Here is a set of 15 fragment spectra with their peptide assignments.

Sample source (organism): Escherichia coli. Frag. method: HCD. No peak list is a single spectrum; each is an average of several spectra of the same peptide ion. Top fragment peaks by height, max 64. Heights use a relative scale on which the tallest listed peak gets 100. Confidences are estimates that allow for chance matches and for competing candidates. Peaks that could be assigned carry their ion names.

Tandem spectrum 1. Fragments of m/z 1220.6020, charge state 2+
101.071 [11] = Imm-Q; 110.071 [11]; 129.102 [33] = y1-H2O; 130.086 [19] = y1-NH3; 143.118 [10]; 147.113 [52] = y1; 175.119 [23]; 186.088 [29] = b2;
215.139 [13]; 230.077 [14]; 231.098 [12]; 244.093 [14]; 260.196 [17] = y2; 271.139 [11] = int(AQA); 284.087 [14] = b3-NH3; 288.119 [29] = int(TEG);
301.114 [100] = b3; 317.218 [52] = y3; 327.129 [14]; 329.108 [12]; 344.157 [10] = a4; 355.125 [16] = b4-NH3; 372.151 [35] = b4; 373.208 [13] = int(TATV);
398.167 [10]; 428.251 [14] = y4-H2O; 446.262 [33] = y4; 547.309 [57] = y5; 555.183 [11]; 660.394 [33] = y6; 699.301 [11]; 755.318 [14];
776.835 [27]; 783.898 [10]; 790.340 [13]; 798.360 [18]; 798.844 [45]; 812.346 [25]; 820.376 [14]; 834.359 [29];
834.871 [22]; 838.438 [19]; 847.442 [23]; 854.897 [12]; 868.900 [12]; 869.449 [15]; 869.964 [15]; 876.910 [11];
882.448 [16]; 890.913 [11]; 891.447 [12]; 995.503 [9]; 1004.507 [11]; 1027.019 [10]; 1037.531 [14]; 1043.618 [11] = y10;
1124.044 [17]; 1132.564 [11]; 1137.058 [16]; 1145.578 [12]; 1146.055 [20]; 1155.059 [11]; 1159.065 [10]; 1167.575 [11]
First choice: ANDAAGDGTTTATVLAQAIITEGLK with a potassium ion in place of a proton (+37.956 Da); the site is not settled
P(correct): 90%
Alternatives: none close

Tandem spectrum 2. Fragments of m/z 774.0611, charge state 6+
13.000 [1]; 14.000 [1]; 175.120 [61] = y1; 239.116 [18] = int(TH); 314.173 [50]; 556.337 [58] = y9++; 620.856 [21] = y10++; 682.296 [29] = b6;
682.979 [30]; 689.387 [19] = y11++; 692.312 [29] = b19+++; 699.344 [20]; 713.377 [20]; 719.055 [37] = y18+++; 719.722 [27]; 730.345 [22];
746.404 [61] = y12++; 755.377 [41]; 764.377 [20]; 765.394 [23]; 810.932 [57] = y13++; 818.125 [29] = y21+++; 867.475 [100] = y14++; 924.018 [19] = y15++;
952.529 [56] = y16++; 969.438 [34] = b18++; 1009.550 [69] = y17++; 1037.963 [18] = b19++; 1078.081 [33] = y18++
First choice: WATHGEPSEANAHPHVSEHIVVVHNGIIENHEPLREELKAR
P(correct): 90%
Alternatives: none close
Bonds covered: 15 of 40
Stretches of unproven order: W1-E6, P7-E18, P33-A40

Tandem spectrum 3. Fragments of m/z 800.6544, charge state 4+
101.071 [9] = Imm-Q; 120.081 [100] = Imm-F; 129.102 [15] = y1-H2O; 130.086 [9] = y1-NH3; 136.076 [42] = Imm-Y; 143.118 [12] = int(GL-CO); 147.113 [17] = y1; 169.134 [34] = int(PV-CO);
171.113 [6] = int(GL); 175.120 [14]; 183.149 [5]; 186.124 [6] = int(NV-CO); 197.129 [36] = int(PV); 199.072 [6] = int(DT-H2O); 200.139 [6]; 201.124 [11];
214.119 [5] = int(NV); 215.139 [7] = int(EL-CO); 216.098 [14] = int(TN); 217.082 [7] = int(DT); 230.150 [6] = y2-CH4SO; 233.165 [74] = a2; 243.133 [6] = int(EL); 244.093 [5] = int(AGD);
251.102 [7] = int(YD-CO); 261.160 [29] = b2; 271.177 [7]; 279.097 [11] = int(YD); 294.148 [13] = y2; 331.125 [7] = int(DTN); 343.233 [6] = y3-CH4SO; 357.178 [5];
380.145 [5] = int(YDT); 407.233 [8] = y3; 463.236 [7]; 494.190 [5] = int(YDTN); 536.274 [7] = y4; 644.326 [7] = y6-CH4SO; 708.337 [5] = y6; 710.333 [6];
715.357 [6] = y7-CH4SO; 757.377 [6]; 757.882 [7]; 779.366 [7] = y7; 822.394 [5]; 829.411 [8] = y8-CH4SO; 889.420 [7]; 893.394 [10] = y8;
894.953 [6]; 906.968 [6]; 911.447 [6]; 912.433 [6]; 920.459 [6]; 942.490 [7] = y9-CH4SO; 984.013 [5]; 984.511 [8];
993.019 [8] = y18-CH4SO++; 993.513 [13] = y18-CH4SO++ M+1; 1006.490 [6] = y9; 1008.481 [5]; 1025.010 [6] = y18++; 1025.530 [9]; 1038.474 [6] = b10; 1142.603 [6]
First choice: FLYDTNVGAGLPVIENLQNLLNAGDELM(ox)K with a sodium ion in place of a proton (+21.982 Da); the site is not settled
P(correct): 90%
Alternatives: none close

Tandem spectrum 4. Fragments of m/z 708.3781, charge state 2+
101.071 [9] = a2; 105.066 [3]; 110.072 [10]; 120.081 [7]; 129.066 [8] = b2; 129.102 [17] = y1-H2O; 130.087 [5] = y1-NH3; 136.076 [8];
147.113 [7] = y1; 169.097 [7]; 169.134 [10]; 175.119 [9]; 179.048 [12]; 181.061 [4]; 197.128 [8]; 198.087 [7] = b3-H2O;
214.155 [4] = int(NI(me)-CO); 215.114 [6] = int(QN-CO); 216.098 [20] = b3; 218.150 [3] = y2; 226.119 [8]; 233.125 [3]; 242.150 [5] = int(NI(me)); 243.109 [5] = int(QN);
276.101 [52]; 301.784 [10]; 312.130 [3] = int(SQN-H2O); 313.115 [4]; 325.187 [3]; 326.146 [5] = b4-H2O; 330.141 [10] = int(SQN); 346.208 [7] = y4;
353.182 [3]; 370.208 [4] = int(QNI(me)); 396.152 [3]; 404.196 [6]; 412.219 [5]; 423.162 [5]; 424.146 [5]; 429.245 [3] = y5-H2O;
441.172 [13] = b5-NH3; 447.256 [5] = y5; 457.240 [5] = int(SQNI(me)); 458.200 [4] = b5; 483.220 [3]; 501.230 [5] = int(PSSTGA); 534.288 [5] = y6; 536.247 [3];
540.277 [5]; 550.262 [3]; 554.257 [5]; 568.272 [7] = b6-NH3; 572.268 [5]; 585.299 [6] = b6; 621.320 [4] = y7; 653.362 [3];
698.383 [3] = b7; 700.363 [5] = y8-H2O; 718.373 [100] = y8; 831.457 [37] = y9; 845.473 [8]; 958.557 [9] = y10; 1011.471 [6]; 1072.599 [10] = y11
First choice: GASQNI(me)IPSSTGAAK
P(correct): 99%
Alternatives: none close
Bonds covered: 12 of 14
Stretches of unproven order: G1-A2, G12-A13

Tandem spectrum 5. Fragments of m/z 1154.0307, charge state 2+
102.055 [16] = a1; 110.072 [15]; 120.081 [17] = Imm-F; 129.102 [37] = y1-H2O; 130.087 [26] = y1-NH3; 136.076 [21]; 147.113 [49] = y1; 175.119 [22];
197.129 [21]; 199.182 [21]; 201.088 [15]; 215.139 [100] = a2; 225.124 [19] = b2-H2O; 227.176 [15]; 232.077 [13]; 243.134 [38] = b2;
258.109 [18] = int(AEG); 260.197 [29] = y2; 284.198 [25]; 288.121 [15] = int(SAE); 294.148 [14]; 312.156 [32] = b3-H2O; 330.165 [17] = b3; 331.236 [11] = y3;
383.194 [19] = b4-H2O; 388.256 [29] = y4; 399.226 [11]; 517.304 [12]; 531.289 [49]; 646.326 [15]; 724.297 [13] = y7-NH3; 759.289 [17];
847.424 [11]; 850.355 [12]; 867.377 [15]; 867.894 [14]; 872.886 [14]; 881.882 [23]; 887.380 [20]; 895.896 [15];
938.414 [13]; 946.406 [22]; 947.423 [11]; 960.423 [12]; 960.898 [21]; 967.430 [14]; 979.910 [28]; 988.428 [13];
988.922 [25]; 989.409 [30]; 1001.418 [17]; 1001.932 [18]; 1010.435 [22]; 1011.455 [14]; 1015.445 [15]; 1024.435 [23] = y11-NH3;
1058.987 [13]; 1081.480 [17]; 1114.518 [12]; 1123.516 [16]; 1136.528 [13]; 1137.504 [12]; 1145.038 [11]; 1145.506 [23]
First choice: ELSAEGFNFIGTGVSGGEEGALK + a potassium ion in place of a proton (+37.956 Da) (site open)
P(correct): 90%
Alternatives: none close

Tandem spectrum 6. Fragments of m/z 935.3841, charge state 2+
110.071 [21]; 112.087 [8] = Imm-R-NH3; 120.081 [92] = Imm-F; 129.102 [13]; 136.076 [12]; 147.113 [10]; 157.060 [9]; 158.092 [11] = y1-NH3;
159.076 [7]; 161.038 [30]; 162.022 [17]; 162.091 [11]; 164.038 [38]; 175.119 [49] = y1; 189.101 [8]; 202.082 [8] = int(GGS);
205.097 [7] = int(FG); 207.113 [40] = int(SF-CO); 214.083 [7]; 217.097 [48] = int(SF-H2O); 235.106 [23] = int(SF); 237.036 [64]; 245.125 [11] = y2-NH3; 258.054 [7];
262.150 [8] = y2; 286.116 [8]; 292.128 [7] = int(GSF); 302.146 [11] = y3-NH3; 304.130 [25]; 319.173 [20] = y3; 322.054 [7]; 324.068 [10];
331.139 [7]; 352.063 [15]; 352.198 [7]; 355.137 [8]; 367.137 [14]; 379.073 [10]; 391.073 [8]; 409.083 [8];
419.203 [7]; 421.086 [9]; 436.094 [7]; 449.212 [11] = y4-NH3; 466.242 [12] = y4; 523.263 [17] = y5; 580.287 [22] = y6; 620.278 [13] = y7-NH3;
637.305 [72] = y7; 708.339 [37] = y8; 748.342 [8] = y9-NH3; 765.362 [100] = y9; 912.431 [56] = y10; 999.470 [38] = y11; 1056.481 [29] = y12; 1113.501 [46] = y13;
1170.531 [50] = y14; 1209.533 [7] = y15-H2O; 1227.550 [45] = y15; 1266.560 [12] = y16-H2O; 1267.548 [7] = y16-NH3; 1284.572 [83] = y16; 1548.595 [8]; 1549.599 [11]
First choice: (bz)-FSSC(cam)GGGGGSFGAGGGFGSR
P(correct): 99%
Alternatives: none close
Bonds covered: 16 of 19
Stretches of unproven order: F1-C4

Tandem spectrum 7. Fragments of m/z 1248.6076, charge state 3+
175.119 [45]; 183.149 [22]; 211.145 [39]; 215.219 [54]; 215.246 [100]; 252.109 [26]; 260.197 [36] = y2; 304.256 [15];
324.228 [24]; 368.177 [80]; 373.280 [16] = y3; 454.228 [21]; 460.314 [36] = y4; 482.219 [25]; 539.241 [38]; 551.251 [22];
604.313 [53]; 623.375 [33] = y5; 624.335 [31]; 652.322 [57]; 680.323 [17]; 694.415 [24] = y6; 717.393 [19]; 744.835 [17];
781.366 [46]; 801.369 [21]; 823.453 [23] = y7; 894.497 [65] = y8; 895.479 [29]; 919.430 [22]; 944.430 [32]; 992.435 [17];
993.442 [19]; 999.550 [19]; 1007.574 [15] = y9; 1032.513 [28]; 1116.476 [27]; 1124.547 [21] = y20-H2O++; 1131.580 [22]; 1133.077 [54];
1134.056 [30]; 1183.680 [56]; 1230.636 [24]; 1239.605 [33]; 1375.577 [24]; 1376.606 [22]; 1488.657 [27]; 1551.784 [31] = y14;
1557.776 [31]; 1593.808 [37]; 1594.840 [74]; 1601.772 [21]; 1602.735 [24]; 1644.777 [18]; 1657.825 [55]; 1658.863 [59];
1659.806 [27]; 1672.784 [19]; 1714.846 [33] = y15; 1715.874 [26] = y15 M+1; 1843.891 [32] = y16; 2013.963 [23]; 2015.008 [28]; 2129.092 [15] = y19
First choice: YIGADGAGHYVKM(ox)VHN(deam)GIEYGDMQLIAEAYSLLK
P(correct): 85%
Alternatives: anything else, 15%
Bonds covered: 12 of 33
Stretches of unproven order: Y1-H15, N16-I18, G21-L25, L33-K34

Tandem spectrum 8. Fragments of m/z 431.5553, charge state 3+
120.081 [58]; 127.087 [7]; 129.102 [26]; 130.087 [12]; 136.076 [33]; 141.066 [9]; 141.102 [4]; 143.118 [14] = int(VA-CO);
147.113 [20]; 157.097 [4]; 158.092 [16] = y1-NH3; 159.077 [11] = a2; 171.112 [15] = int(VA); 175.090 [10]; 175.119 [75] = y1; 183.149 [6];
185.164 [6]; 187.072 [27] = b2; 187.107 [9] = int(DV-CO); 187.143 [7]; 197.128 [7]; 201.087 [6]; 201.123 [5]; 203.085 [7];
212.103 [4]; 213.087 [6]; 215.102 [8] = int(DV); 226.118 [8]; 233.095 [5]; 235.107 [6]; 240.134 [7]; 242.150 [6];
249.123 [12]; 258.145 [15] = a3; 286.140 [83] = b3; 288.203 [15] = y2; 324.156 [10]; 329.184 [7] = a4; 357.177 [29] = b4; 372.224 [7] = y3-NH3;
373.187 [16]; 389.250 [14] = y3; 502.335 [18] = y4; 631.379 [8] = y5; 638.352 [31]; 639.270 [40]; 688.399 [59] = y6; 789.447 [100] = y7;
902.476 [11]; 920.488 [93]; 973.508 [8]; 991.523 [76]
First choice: ADVAM(ox)TGEITLR
P(correct): 99%
Alternatives: none close
Bonds covered: 10 of 11
Stretches of unproven order: A1-D2

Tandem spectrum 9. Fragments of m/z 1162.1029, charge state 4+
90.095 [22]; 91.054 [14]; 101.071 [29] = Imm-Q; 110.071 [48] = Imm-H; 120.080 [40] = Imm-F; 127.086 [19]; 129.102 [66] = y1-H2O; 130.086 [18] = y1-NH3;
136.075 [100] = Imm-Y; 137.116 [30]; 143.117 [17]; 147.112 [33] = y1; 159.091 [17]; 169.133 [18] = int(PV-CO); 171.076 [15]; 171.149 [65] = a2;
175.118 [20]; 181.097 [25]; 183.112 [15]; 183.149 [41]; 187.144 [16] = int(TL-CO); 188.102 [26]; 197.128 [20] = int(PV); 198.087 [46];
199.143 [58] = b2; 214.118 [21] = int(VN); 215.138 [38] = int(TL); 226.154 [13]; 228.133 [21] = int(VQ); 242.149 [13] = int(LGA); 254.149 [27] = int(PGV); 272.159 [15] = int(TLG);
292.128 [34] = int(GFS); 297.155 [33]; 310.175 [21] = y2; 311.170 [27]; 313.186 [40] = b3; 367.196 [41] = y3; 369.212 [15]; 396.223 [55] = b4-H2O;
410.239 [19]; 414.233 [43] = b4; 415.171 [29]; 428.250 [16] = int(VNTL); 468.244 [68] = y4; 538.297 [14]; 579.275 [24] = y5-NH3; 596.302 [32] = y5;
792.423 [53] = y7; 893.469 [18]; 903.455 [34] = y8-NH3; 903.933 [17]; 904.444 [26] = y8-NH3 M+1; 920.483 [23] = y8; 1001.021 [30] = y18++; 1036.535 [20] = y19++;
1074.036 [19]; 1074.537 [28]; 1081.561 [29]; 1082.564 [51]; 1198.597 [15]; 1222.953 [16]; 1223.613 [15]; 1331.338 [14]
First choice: VVNTLGAPIDGKGPLDHDGFSAVEAIAPGVIERQSVDQPVQTGYK
P(correct): 90%
Alternatives: none close
Bonds covered: 12 of 44
Stretches of unproven order: L5-I26, P28-D37, P39-V40

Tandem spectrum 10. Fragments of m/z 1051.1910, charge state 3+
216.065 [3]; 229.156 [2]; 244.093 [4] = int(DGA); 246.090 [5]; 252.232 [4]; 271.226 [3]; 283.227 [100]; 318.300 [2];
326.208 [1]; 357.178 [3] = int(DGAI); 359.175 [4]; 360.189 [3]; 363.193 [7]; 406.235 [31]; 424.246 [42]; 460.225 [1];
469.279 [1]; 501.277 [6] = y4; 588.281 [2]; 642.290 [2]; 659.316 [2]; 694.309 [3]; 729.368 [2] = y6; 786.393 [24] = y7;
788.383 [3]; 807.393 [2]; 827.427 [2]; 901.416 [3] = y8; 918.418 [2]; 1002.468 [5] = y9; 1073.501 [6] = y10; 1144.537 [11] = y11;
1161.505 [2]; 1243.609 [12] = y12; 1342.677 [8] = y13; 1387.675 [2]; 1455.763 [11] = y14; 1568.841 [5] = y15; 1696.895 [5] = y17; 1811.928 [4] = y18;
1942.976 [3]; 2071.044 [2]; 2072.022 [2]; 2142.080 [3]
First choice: YVKNM(ox)ITGAAQM(ox)DGAILVVAATDGPMPQTR
P(correct): 90%
Alternatives: none close
Bonds covered: 13 of 29
Stretches of unproven order: Y1-M12, G14-A15, P25-M26, P27-R30

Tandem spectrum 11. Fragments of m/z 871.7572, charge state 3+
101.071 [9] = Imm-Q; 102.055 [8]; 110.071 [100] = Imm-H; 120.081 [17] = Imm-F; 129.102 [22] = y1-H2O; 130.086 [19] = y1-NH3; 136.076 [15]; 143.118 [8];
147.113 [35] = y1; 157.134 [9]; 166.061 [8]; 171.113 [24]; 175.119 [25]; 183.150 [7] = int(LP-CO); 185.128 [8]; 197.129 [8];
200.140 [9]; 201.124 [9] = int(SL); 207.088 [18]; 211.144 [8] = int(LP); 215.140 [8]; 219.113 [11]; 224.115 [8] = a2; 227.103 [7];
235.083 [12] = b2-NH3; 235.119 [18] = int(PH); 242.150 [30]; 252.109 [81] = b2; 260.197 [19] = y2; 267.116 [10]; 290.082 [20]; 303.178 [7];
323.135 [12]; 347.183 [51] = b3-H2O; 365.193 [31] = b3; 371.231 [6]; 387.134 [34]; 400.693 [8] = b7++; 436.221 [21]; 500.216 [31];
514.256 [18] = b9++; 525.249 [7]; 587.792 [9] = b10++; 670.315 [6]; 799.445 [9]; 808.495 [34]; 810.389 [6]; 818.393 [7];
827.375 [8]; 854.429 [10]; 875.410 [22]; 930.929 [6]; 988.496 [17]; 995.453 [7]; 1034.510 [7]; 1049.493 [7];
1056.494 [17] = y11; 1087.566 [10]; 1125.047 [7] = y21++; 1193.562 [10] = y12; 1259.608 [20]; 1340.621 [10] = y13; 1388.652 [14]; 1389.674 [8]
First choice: HNLPHNSLNFVFHGGSGSTAQEIK, carrying a sodium ion in place of a proton (+21.982 Da) at an undetermined site
P(correct): 90%
Alternatives: none close

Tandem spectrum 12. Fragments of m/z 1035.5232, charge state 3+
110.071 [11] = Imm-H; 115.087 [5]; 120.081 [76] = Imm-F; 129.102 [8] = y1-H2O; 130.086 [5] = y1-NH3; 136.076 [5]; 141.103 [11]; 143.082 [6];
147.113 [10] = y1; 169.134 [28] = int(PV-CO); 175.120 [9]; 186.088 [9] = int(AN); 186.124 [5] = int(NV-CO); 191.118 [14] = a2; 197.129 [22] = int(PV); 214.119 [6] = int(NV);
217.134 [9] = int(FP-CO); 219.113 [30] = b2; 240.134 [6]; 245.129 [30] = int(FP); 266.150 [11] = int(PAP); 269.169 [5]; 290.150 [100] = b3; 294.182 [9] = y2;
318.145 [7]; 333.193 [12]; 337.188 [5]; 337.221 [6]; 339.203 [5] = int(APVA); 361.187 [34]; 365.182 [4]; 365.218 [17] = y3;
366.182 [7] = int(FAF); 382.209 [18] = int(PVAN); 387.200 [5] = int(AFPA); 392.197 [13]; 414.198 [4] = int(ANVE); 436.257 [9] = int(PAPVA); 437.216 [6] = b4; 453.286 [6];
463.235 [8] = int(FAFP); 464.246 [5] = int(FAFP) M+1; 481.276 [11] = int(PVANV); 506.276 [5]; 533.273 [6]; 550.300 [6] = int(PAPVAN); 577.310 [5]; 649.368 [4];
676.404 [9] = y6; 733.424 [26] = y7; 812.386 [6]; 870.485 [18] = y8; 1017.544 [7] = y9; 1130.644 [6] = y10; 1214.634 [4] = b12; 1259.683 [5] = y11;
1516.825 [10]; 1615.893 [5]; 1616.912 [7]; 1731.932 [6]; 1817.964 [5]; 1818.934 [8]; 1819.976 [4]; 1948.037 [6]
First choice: AFAFPAPVANVESDVGC(cam)LELFHGPTLAFK
P(correct): 90%
Alternatives: none close
Bonds covered: 13 of 28
Stretches of unproven order: A1-F2, P5-E12, S13-L18, P24-L26

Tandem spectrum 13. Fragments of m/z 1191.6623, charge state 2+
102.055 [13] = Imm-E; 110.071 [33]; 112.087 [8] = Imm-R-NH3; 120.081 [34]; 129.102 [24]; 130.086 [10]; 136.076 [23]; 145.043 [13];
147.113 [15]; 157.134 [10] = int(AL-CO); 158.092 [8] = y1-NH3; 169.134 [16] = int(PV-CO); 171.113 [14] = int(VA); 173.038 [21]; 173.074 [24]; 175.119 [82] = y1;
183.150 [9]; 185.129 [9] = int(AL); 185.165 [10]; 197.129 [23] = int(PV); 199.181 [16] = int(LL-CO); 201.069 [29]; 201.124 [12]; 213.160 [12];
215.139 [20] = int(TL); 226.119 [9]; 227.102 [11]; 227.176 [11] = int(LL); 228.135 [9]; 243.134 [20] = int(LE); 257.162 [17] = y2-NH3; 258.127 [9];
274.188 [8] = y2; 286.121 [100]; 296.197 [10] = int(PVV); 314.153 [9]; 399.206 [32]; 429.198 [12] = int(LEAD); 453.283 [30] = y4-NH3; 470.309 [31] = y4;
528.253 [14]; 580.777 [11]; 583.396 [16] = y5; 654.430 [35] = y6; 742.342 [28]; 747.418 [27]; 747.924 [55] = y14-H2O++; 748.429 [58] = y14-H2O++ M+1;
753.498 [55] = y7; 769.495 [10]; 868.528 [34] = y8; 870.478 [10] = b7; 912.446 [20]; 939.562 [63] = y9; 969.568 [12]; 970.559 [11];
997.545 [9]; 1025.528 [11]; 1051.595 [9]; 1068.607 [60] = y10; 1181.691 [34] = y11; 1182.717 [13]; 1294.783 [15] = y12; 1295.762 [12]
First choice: DTLREVRM(ox)ALLEADVALPVVR
P(correct): 99%
Alternatives: none close
Bonds covered: 12 of 20
Stretches of unproven order: D1-R7, M8-A9, P18-V19

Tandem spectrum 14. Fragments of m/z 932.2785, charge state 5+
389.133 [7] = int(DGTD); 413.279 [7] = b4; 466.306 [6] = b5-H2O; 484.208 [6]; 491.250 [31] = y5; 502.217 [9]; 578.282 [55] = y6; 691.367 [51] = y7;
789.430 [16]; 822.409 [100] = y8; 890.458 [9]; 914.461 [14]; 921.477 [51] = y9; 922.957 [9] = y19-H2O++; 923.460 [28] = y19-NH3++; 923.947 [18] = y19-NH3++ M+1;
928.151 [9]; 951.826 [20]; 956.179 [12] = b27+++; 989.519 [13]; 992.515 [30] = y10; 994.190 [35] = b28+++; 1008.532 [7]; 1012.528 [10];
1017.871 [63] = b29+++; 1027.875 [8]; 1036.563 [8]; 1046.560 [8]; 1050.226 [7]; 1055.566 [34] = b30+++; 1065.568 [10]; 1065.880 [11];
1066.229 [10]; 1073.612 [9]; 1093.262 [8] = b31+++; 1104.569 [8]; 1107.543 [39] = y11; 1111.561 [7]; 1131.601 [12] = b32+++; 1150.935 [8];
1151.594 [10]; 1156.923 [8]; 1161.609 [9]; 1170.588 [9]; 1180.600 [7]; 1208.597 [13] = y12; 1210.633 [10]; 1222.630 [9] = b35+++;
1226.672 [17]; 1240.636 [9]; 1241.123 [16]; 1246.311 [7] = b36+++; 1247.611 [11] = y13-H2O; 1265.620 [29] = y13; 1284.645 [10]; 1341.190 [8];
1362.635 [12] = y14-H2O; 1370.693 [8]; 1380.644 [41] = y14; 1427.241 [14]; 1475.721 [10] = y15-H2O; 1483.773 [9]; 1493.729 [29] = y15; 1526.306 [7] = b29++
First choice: VVITATQMLDSMIKNPRPTRAEAGDVANAILDGTDAVMLSGESAK
P(correct): 90%
Alternatives: none close
Bonds covered: 15 of 44
Stretches of unproven order: V1-T4, A5-A27, G41-K45

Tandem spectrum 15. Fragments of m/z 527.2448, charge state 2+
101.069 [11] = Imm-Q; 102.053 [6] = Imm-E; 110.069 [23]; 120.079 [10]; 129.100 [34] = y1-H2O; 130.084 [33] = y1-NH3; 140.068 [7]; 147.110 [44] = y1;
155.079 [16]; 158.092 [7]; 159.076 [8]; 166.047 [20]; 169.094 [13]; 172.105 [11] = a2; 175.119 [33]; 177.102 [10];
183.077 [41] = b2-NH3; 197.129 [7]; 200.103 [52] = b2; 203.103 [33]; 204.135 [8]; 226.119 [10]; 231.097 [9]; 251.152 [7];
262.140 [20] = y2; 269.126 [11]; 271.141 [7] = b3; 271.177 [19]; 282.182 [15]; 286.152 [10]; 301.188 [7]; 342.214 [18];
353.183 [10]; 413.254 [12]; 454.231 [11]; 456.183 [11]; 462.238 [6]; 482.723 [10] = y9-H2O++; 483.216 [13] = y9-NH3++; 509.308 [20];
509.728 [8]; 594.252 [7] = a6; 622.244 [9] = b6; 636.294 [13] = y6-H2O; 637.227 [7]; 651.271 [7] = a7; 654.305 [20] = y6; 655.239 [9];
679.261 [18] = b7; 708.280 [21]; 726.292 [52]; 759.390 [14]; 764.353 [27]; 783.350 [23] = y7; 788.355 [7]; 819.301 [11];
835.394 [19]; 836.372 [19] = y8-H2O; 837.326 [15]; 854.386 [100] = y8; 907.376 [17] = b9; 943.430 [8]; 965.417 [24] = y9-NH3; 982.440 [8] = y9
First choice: AQAEAEGLDK with a sodium ion in place of a proton (+21.982 Da) (unlocalised)
P(correct): 99%
Alternatives: none close